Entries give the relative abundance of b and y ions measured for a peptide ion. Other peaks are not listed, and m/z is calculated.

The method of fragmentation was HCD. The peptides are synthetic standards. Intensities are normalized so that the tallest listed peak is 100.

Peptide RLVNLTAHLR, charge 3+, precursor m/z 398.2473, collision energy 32
175.1190 23 y1,
213.1346 21 y3++,
242.1555 3 b4++,
248.6532 8 y4++,
270.1924 16 b2,
288.2030 24 y2,
299.1770 7 y5++,
369.2609 29 b3,
425.2619 36 y3,
483.3038 100 b4,
496.2990 66 y4,
596.3879 24 b5,
597.3467 48 y5,
697.4355 5 b6,
710.4308 4 y6

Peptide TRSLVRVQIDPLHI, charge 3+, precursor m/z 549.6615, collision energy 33
132.1019 4 y1,
258.1561 1 b2,
269.1608 24 y2,
345.1881 1 b3,
357.2245 1 b6++,
382.2449 1 y3,
406.7587 1 b7++,
458.2722 1 b4,
470.7880 2 b8++,
479.2976 8 y4,
527.3300 2 b9++,
557.3406 1 b5,
584.8435 100 b10++,
594.3246 1 y5,
633.3699 12 b11++,
689.9119 96 b12++,
695.4142 1 y12++,
707.4086 1 y6,
758.4413 5 b13++

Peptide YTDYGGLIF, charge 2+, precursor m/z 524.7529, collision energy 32
166.0863 100 y1,
506.2973 11 y5,
543.2086 9 b4,
784.3876 12 y7,
883.4196 11 b8,
885.4352 10 y8